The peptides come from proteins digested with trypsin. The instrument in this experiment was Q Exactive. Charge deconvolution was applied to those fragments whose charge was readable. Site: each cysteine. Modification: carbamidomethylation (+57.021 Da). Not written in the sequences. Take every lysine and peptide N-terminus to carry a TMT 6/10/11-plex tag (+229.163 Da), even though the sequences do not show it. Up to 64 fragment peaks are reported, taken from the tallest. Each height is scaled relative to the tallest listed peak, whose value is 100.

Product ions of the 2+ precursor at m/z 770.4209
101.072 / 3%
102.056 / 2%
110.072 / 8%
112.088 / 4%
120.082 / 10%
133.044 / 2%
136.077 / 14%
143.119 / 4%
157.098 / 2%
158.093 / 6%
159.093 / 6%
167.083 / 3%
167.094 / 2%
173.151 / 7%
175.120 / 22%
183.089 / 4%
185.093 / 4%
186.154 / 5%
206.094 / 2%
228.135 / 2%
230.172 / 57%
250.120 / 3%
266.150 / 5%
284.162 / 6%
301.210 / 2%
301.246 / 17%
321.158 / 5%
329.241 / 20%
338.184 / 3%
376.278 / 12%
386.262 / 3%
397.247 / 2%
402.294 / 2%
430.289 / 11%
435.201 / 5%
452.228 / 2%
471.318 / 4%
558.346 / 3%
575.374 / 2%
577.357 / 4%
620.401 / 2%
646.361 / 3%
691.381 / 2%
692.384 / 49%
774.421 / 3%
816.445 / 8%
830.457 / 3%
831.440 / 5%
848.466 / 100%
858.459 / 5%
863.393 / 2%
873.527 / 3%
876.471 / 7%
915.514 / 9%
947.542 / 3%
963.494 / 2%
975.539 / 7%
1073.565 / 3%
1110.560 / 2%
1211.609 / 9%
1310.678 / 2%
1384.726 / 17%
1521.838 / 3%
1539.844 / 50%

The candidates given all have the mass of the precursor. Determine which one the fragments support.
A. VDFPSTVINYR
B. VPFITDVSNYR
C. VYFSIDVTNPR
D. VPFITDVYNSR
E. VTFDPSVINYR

E: VTFDPSVINYR. In terms of matched b and y ions, the counts are 7 for A, 5 for B, 3 for C, 3 for D and 13 for E.

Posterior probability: 0.99
Annotated peaks: {"112.088": "imm R-NH3", "120.082": "imm F", "136.077": "imm Y", "157.098": "int PS-CO", "158.093": "y1-NH3+", "167.083": "int PS-H2O", "175.120": "y1+", "185.093": "int PS", "228.135": "int IN", "230.172": "whole tag", "266.150": "int PSV-H2O", "284.162": "int PSV", "301.246": "a1+", "321.158": "y2-NH3+", "329.241": "b1+", "338.184": "y2+", "397.247": "int PSVI", "402.294": "a2+", "430.289": "b2+", "435.201": "y3-NH3+", "452.228": "y3+", "577.357": "b3+", "692.384": "b4+", "830.457": "y7-H2O+", "831.440": "y7-NH3+", "848.466": "y7+", "858.459": "b6-H2O+", "876.471": "b6+", "947.542": "a7+", "963.494": "y8+", "975.539": "b7+", "1110.560": "y9+", "1211.609": "y10+", "1539.844": "precursor+"}